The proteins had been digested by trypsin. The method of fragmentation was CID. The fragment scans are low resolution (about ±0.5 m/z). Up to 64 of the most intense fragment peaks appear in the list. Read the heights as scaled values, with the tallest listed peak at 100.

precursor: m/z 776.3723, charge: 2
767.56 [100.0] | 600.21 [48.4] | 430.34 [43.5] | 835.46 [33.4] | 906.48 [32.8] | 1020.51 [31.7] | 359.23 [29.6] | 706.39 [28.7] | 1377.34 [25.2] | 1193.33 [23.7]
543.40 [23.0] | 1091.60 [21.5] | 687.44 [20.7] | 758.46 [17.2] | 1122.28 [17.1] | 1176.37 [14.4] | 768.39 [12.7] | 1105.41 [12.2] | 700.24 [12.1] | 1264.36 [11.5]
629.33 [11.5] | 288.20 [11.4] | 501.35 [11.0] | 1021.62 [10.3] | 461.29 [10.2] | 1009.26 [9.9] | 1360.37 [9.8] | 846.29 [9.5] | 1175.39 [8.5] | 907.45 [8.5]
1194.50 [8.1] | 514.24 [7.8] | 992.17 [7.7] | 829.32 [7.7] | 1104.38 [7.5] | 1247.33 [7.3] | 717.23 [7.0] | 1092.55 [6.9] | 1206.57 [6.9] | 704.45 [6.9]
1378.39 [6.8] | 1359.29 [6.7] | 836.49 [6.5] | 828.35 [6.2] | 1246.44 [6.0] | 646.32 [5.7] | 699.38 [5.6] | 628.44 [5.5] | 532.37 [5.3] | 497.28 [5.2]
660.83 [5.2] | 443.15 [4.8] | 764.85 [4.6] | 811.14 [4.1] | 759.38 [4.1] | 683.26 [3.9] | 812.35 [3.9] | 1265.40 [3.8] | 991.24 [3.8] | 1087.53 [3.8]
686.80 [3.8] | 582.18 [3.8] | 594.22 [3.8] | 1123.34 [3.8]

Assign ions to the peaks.
ion	m/z
y2	288.20
y3	359.23
y4	430.34
y5	543.40
y6	706.39
y7	835.46
y8	906.48
y9	1020.51
y10	1091.60
y11	1206.57
y12(2+)	660.83
y13(2+)	704.45
b5	461.29
b7	646.32
b8	717.23
b9	846.29
b10	1009.26
b5-H2O	443.15
b6-H2O	514.24
b8-H2O	699.38
b8-NH3	700.24
b9-H2O	828.35
b9-NH3	829.32
b11-H2O	1104.38
b11-NH3	1105.41
b12-H2O	1175.39
b12-NH3	1176.37
b13-H2O	1246.44
precursor-H2O(2+)	767.56
y7+i	836.49
y8+i	907.45
y9+i	1021.62
y10+i	1092.55

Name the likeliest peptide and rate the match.
SGSNDANAEYLAAIR - 0.99